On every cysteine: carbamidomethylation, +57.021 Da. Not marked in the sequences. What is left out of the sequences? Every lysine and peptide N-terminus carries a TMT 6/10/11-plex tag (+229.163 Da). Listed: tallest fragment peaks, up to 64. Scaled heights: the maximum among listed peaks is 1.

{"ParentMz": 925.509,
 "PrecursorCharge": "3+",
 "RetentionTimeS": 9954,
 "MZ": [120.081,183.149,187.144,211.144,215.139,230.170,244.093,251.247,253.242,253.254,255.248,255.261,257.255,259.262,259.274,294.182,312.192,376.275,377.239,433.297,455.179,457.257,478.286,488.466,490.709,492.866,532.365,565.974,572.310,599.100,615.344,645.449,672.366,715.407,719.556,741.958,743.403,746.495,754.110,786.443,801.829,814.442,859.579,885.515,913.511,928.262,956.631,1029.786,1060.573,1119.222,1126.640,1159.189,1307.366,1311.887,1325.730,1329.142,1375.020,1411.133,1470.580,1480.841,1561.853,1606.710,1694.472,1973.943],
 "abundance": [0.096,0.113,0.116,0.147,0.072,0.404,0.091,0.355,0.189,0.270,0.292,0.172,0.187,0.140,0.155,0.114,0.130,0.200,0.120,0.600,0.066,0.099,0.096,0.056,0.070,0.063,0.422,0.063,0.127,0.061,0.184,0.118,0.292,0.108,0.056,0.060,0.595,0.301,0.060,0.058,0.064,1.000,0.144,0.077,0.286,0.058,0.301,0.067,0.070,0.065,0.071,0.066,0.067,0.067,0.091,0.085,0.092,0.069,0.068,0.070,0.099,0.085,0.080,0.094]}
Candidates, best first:
1) FTHGAAVFTINEDADPLTLVGK - near certain
Calculated mass: 2773.5056 Da | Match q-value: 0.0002 | From protein: Protocadherin Fat 4 (MGAL_10B040811, A0A8B6CNR6) | Residues: 2597-2618 | Taxon: Mytilus galloprovincialis | Observed mass: 2773.505 Da | Residues the ladder does not order: T9-D15
Marked peaks:
376.275	y1
433.297	y2
532.365	y3
645.449	y4
746.495	y5
859.579	y6
956.631	y7
377.239	b1
478.286	b2
615.344	b3
672.366	b4
743.403	b5
814.442	b6
913.511	b7
457.257	b7²⁺
1060.573	b8
572.310	b9-H2O²⁺
715.407	a5
786.443	a6
885.515	a7
183.149	int(PL-CO)
187.144	int(TI-CO)
211.144	int(PL)
215.139	int(TI)
244.093	int(NE)
294.182	int(PLT-H2O)
312.192	int(PLT)
120.081	imm(F)
230.170	whole tag

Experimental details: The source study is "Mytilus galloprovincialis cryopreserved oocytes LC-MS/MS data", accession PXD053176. The sample originates from Mytilus galloprovincialis. Conditions of this sample: material: oocytes; multiplexed conditions: seawater control, DMSO 1.5 M, ethylene glycol 1.5 M, each cryoprotectant with flash freezing or monitored slow freezing; fraction: 6. The sample was digested using trypsin. Acquisition was done on LTQ Orbitrap Elite.